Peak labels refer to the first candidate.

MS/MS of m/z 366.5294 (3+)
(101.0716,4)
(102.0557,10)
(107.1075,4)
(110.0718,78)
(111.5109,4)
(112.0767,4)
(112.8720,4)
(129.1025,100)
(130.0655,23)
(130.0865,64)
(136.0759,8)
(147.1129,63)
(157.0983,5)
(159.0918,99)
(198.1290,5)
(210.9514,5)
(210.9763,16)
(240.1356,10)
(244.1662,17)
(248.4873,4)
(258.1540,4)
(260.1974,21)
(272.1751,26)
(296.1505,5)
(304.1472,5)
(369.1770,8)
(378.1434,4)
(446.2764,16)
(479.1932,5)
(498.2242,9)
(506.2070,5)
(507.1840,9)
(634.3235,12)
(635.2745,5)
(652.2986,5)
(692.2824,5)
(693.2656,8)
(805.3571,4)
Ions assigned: 147.1129 = y1 +K | 260.1974 = y2 +L | 446.2764 = y3 +W | 652.2986 = b5 | 129.1025 = y1-H2O | 130.0865 = y1-NH3 | 240.1356 = b2-NH3 | 369.1770 = b3-NH3 | 498.2242 = b4-NH3 | 635.2745 = b5-NH3 | 101.0716 = imm(Q) | 102.0557 = imm(E) | 110.0718 = imm(H) | 159.0918 = imm(W)
Potential peptides: {"KQEEHWLK": 0.90}
Modified residues: none
Precursor mass error: -0.2 ppm
Source protein: Surfactin synthase subunit 1 (srfAA, P27206)
Position in protein: 2275-2282
Taxon: Bacillus subtilis
Precursor neutral mass: 1096.566 Da
Order not fixed by the main ion series: K1-H5

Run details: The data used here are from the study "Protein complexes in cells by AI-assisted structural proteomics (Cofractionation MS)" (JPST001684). Species sampled: Bacillus subtilis subsp. subtilis str. 168. Conditions of this sample: strain: 168. Protease used: trypsin. The measurements were made on Q Exactive.